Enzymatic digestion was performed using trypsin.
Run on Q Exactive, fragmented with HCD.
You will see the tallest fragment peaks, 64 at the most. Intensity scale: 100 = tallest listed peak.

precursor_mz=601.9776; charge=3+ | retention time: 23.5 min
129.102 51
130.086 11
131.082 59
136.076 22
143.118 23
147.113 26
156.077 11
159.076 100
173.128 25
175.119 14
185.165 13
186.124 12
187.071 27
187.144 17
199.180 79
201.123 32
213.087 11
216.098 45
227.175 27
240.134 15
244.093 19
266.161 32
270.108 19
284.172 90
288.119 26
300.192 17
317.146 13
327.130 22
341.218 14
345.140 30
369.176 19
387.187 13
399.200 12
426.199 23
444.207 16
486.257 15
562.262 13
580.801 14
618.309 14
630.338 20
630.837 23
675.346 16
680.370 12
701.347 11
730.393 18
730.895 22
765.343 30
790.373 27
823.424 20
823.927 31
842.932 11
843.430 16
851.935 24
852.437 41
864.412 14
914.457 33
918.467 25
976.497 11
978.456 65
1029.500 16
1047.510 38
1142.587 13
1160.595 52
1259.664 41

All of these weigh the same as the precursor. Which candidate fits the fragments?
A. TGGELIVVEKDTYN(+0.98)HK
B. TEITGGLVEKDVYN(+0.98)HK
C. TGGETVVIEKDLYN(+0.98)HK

C. Ion types: b and y; matched: 10 for A, 5 for B and 18 for C.

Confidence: firm, 99%
Peaks accounted for:
129.102,y1-H2O
130.086,y1-NH3
131.082,a2
136.076,imm Y
147.113,y1
159.076,b2
173.128,int TV-CO
187.071,int GE
201.123,int TV
216.098,b3
244.093,int GGE
266.161,y2-H2O
270.108,int GET-H2O
284.172,y2
288.119,int GET
300.192,int TVV
317.146,a4
327.130,b4-H2O
345.140,b4
387.187,int GETV
399.200,y3
486.257,int IEKD
562.262,y4
580.801,y9++
630.338,y10++
630.837,y10++ M+1
675.346,y5
730.393,y12++
730.895,y12++ M+1
790.373,y6
823.424,y14++
823.927,y14++ M+1
842.932,y15-H2O++
843.430,y15-NH3++
851.935,y15++
852.437,y15++ M+1
918.467,y7
1029.500,y8-H2O
1047.510,y8
1142.587,y9-H2O
1160.595,y9
1259.664,y10